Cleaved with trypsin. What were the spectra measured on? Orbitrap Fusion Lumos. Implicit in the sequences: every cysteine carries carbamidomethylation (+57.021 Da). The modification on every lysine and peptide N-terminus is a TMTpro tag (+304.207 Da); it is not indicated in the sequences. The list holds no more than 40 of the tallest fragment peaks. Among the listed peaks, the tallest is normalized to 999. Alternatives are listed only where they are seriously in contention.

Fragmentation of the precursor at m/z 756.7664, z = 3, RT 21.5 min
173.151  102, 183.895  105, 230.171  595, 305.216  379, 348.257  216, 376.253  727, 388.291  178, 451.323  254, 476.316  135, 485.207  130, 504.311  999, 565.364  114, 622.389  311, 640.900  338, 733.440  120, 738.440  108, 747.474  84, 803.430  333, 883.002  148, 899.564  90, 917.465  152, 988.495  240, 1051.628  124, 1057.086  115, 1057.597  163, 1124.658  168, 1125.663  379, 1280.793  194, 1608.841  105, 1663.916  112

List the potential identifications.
{"AQPSDNAPEKGNK": 0.99}

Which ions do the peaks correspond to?
| m/z | ion |
|---|---|
| 305.216 | tag ion |
| 348.257 | a1 |
| 376.253 | b1 |
| 451.323 | y1 |
| 476.316 | a2 |
| 485.207 | int PSDNA |
| 504.311 | b2 |
| 565.364 | y2 |
| 622.389 | y3 |
| 640.900 | y6 2+ |
| 733.440 | y8 2+ |
| 803.430 | b5 |
| 883.002 | y11 2+ |
| 917.465 | b6 |
| 988.495 | b7 |
| 1280.793 | y6 |

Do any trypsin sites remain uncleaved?
1, C-terminal to K10.

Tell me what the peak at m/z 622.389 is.
m/z 622.389 is assigned as y3, that is, the last 3 residues (GNK), charge 1+.

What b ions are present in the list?
b1, b2, b5, b6 and b7.